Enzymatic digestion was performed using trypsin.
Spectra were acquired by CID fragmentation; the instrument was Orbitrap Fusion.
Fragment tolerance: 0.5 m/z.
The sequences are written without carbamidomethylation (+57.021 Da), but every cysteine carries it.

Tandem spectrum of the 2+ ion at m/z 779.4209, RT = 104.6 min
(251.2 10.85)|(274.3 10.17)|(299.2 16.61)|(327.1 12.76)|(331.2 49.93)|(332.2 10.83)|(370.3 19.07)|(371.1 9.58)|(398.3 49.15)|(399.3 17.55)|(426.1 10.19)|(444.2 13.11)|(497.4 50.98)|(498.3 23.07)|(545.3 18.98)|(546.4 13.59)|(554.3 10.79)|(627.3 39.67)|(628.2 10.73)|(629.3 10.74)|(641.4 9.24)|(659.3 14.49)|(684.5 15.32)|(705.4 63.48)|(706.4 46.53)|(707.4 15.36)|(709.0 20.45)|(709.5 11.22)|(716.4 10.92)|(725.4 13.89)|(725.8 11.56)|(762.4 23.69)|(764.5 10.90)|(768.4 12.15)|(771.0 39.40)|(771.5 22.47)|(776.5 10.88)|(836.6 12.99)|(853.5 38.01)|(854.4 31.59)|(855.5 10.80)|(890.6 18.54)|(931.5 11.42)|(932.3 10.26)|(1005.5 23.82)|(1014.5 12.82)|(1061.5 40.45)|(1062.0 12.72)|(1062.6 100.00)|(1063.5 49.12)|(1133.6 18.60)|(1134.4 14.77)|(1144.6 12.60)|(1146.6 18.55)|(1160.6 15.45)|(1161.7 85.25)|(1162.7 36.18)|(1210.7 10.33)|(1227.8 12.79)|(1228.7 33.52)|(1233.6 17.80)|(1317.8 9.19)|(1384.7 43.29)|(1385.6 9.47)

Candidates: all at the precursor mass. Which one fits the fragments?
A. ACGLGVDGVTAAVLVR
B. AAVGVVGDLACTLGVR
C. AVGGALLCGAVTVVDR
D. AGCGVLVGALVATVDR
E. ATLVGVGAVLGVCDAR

B = AAVGVVGDLACTLGVR.

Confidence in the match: secure
Fragment assignments: 705.4 y(6), 497.4 b(6), 331.2 y(3), 398.3 b(5), 1061.5 y(10), 853.5 b(10), 498.3 b(6) iso1, 370.3 a(5), 545.3 y(5), 399.3 b(5) iso1, 299.2 b(4), 1160.6 y(11), 444.2 y(4), 1227.8 b(13), 764.5 b(9)-H2O, 776.5 y(7), 554.3 b(7), 274.3 y(2), 641.4 a(8)